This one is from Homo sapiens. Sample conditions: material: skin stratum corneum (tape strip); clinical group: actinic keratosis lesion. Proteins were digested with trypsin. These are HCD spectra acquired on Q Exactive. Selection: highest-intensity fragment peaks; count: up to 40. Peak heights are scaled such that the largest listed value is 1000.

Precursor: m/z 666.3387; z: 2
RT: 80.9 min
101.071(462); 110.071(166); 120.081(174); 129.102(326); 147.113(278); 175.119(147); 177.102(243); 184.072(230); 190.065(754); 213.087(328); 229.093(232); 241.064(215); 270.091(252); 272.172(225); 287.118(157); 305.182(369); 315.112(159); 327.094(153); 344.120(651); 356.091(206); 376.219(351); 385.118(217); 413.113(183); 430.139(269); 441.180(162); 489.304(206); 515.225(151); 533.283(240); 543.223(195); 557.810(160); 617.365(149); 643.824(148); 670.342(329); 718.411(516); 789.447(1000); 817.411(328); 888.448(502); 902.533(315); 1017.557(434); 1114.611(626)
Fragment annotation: 101.071 -> imm(Q); 129.102 -> y1-H2O; 147.113 -> y1; 190.065 -> a1; 213.087 -> int. PD; 287.118 -> a2; 305.182 -> y3; 315.112 -> b2; 376.219 -> y4; 430.139 -> b3; 489.304 -> y5; 515.225 -> a4; 543.223 -> b4; 557.810 -> y11^2; 617.365 -> y6; 718.411 -> y7; 789.447 -> y8; 902.533 -> y9; 1017.557 -> y10; 1114.611 -> y11
Top candidate: [Carbamidomethyl]-C[Carbamidomethyl]PDIATQLAGTK 90%
Modified residues: carbamidomethylation on the N-terminus and carbamidomethylation on C1
Error: +5.8 ppm
Matched intensity: 59%
Protein: Glutathione synthetase (GSS, P48637)
Position in protein: 294-305